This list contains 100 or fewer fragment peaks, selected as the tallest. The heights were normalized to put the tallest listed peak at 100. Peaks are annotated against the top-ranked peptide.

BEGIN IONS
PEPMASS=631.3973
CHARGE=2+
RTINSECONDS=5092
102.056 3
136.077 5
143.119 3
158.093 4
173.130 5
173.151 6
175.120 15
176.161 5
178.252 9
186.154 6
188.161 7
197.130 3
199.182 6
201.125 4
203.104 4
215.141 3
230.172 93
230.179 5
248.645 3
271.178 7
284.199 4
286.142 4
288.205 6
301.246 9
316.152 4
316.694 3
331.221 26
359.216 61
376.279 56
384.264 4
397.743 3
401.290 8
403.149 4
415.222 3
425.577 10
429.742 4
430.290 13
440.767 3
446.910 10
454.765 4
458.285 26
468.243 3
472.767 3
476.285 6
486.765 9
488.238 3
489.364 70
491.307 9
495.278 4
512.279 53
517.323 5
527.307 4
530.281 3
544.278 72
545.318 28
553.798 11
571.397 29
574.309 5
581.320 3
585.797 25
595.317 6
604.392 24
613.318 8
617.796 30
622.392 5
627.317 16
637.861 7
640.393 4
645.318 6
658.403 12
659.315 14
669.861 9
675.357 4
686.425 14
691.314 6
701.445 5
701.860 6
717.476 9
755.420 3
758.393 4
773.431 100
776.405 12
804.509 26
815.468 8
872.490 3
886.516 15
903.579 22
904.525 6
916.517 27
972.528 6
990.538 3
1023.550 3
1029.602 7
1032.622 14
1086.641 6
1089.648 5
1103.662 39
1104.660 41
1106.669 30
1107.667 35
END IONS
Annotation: 376.279: y1+ +K[+229.1629]; 489.364: y2+ +I; 604.392: y3+ +N[+0.9840]; 717.476: y4+ +L; 804.509: y5+ +S; 903.579: y6+ +V; 359.216: b1+ +[+229.1629]-E; 458.285: b2+ +V; 545.318: b3+ +S; 658.403: b4+ +L; 773.431: b5+ +N[+0.9840]; 886.516: b6+ +I; 527.307: b3-H2O+; 640.393: b4-H2O+; 755.420: b5-H2O+; 331.221: a1+; 430.290: a2+; 517.323: a3+; 622.392: p-H2O++; 316.152: internal-SLN[+0.9840]; 415.222: internal-VSLN[+0.9840]; 102.056: immonium E; 230.172: tag ion
Matches:
  [+229.1629]-EVSLN[+0.9840]IK[+229.1629], probability 99%
Calculated mass: 1260.7695 Da
Mass error: +8.4 ppm
Share of listed intensity explained: 43%
Protein's organism: Desulfitobacterium hafniense
Neutral mass: 1260.780 Da

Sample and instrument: The sample material stems from Desulfitobacterium hafniense DCB-2. Digested with trypsin. The instrument in this experiment was Orbitrap Fusion Lumos; ions were fragmented by HCD.